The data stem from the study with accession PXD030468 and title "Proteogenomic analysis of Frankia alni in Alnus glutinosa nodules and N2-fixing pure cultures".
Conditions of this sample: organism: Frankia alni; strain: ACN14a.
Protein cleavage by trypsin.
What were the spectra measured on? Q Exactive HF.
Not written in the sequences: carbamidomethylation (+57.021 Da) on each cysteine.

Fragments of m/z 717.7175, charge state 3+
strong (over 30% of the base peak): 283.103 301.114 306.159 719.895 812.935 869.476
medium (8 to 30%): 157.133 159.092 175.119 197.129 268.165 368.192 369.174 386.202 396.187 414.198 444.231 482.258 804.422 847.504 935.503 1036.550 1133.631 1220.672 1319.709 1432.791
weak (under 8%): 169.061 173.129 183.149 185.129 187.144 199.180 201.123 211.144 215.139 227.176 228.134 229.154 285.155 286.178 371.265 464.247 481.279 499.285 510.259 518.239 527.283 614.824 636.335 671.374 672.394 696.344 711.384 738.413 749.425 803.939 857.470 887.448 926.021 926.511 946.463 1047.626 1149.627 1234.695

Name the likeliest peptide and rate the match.
EGNLIWPLLLDNVRPDMR 99%

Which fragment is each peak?
175.119: y1, 306.159: y2, 518.239: y4, 887.448: y7, 444.231: y7(2+), 614.824: y10(2+), 671.374: y11(2+), 719.895: y12(2+), 812.935: y13(2+), 869.476: y14(2+), 926.021: y15(2+), 301.114: b3, 414.198: b4, 527.283: b5, 711.384: y12-NH3(2+), 804.422: y13-NH3(2+), 169.061: b2-H2O, 283.103: b3-H2O, 396.187: b4-H2O, 510.259: b5-NH3, 857.470: b15-NH3(2+), 386.202: a4, 499.285: a5, 183.149: internal PL-CO, 199.180: internal LI-CO, 211.144: internal PL, 227.176: internal LI, 228.134: internal NL, 285.155: internal GNL, 159.092: immonium W

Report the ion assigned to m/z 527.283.
The peak at m/z 527.283 is the ion b5, which here means the first 5 residues (EGNLI), charge 1+.